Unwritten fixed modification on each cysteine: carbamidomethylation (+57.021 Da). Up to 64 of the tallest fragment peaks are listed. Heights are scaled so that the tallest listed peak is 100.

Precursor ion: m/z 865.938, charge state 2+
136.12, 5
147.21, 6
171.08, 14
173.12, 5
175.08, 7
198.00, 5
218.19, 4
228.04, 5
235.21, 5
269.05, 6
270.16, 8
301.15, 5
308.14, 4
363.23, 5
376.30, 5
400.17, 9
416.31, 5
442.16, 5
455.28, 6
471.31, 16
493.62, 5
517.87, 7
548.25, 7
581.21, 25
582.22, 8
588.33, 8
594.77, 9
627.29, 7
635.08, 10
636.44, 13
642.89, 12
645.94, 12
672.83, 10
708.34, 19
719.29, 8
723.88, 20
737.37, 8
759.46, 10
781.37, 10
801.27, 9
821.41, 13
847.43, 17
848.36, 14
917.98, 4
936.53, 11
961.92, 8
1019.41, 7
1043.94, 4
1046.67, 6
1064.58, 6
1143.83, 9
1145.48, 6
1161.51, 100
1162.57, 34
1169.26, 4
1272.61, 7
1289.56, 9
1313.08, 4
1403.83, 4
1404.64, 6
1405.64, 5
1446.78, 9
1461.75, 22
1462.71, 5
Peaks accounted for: [(175.08, "y1 +R"), (416.31, "y3 +QI"), (708.34, "y5 +EY"), (821.41, "y6 +I"), (936.53, "y7 +D"), (1064.58, "y8 +Q"), (1161.51, "y9 +P"), (581.21, "y9 2+"), (1289.56, "y10 +Q"), (1404.64, "y11 +D"), (1461.75, "y12 +G"), (781.37, "y13 2+ +V"), (171.08, "b2 +VA"), (442.16, "b5 +VGD"), (1046.67, "y8-H2O"), (1272.61, "y10-NH3"), (636.44, "y10-H2O 2+"), (136.12, "imm. Y"), (1162.57, "y9 isotope"), (1405.64, "y11 isotope"), (1462.71, "y12 isotope")]
Peptide: VAVGDQPQDIEYQIR, probability 99%
Theoretical neutral mass: 1729.8635 Da | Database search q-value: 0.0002 | Protein: dynamin GTPase (dnm2b, Q6P122) | Residues: 143-157 | Organism: Danio rerio | Neutral mass: 1729.861 Da | Residues the ladder does not order: V1-A2, E11-Y12, Q13-I14

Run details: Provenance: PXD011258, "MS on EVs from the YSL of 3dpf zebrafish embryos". organism=Danio rerio. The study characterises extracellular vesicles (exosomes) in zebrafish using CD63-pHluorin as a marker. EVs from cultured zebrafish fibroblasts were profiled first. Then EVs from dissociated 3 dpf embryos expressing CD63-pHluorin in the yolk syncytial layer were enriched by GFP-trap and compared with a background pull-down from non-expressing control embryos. The sample: material: extracellular vesicles. Enzyme used for proteolysis: trypsin. Setup: LTQ Orbitrap, HCD. Fragment tolerance: 0.5 m/z.